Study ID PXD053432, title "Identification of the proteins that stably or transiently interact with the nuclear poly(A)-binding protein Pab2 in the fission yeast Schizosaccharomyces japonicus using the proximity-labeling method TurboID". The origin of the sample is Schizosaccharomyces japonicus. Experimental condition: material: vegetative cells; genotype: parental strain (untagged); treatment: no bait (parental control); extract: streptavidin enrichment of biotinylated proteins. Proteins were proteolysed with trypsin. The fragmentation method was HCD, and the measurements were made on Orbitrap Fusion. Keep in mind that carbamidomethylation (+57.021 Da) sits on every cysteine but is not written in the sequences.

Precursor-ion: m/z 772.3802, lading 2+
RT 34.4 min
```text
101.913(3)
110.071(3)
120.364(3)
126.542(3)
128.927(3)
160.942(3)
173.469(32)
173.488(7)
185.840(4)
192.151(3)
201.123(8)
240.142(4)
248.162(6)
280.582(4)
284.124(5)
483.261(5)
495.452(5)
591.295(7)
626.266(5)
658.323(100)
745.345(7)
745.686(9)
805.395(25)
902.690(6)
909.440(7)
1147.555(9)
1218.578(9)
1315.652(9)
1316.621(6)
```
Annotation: y2 248.16, y5 591.30, y7 805.40, y10 1147.56, y11 1218.58, y12 1315.65, y12(2+) 658.32, b6 626.27, a2 201.12, internal-PAD 284.12
Match: EVPADNIDVVEDTK (99%)
Theoretical neutral mass: 1542.7413 Da
Mass error: +2.9 ppm
Bonds covered: 7 of 13
Organism: Schizosaccharomyces japonicus
Precursor neutral mass: 1542.746 Da
Stretches of unproven order: E1-V2, D5-N6, D8-V9, V10-D12, T13-K14